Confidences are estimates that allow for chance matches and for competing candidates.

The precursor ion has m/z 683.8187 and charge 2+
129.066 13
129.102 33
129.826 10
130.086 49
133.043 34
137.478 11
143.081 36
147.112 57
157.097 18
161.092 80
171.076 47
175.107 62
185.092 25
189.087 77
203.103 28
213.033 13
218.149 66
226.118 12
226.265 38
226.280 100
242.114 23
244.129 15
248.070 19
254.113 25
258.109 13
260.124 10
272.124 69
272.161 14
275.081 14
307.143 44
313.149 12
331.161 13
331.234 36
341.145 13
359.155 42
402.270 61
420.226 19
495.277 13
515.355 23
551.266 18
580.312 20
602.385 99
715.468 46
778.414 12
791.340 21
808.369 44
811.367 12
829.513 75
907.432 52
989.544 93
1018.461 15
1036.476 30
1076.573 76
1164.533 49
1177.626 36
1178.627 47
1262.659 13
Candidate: TTGAEVQEMIC[+57.0215]K [0.99]
Modified residues: carbamidomethylation on C11 | Chemical formula: C55H95N15O21S2 | Precursor error: -2.9 ppm | Share of listed intensity explained: 34% | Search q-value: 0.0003 | Taxon: Chlamydomonas reinhardtii | Precursor neutral mass: 1365.623 Da
Peak identities: 129.102 y1-H2O, 130.086 y1-NH3, 133.043 Imm-C(cam), 147.112 y1, 175.107 a2, 185.092 b2-H2O, 203.103 b2, 242.114 b3-H2O, 258.109 int. GAE, 260.124 b3, 307.143 y2, 313.149 b4-H2O, 331.161 b4, 359.155 int. TGAE, 420.226 y3, 551.266 y4, 791.340 y6-NH3, 808.369 y6, 907.432 y7, 1018.461 y8-H2O, 1036.476 y8, 1164.533 y10

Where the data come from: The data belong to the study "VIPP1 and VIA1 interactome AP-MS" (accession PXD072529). The study covers Synechocystis sp. PCC 6803 and Chlamydomonas reinhardtii. Sample conditions: extract: co-immunoprecipitation eluate, in-gel trypsin digest. Protein cleavage by trypsin. Spectra were acquired by HCD fragmentation.